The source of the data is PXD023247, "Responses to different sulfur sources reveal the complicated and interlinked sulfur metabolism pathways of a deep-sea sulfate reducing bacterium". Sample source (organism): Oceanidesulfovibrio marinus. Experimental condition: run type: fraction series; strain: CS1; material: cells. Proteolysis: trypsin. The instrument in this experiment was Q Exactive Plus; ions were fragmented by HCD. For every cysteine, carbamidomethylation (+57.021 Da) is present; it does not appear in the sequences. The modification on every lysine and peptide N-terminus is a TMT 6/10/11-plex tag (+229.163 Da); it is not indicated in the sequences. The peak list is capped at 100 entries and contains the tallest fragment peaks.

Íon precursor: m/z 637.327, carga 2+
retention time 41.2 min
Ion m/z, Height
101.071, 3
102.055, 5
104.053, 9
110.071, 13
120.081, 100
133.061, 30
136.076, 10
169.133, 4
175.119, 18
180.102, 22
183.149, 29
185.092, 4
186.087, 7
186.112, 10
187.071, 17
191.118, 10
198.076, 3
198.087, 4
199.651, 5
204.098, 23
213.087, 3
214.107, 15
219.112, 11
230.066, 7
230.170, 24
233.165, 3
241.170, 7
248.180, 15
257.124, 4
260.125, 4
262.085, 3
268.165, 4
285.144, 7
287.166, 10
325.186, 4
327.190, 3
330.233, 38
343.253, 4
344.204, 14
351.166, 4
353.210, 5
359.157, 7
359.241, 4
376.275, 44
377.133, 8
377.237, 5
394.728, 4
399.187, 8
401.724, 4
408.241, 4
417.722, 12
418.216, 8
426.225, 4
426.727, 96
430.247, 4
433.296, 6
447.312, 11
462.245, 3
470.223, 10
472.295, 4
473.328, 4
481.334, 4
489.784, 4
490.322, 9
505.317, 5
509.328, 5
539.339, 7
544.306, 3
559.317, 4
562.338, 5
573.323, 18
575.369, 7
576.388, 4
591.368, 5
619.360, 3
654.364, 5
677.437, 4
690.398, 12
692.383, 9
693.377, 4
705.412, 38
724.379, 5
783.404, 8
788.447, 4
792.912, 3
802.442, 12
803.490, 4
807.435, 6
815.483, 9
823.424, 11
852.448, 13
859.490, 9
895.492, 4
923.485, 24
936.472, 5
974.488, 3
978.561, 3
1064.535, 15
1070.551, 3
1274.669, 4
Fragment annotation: 133.061 y1 +N, 204.098 y2 +A, 351.166 y3 +F, 377.237 b1 +F, 490.322 b2 +I, 591.368 b3 +T, 705.412 b4 +N, 852.448 b5 +M(+15.99), 923.485 b6 +A, 1070.551 b7 +F, 186.087 y2-H2O, 187.071 y2-NH3, 788.447 b5-CH4SO, 859.490 b6-CH4SO, 895.492 a6, 104.053 immonium M, 120.081 immonium F, 230.170 whole tag
Sequence: FITNM(+15.99)AFAN
Confidence in the match: high, 99%
Could also be: none found
Modified residues: oxidation on M5
Matched intensity: 31%
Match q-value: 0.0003
Order not shown by the fragments: none